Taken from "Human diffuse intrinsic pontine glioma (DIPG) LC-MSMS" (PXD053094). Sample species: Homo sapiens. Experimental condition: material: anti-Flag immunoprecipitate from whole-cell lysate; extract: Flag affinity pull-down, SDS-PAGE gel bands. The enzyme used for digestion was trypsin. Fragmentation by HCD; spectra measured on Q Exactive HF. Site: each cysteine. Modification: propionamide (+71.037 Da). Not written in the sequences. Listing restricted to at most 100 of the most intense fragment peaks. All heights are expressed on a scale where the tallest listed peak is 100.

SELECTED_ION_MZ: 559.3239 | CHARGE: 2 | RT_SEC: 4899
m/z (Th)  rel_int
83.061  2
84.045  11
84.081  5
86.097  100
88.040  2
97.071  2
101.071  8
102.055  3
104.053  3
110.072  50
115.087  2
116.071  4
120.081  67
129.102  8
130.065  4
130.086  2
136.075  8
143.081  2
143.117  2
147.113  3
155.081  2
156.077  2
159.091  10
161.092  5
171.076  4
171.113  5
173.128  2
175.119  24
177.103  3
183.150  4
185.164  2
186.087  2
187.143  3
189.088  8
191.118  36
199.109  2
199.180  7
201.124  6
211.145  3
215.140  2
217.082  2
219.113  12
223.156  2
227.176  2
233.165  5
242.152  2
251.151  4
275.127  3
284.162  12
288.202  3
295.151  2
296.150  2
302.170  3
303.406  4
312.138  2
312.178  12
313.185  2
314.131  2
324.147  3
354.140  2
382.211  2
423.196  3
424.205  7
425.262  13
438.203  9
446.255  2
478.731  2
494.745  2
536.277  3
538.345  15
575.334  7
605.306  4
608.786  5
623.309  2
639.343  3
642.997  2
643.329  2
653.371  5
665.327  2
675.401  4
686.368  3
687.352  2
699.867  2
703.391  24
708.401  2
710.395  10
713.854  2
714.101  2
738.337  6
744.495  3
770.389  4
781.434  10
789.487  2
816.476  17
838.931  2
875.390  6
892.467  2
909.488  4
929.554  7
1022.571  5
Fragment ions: y1 +R = 175.119, y2 +I = 288.202, y4 +CL = 575.334, y5 +Q = 703.391, y6 +I = 816.476, y7 +L = 929.554, b2 +ST = 189.088, b3 +L = 302.170, y5-NH3 = 686.368, b2-H2O = 171.076, b3-H2O = 284.162, a2 = 161.092, Imm-Q-NH3 = 84.045, Imm-L/I = 86.097, Imm-Q = 101.071
Candidate peptides:
1) STLIQCLIR, probability 99%
Modified residues: only the fixed ones
Formula: C48H88N14O14S
Calculated monoisotopic mass: 1116.6325 Da
Matched intensity: 33%
Protein: Ribosome biogenesis protein BMS1 homolog (BMS1, Q14692)
Organism: Homo sapiens
Neutral mass: 1116.633 Da
Order not fixed by the main ion series: S1-T2, C6-L7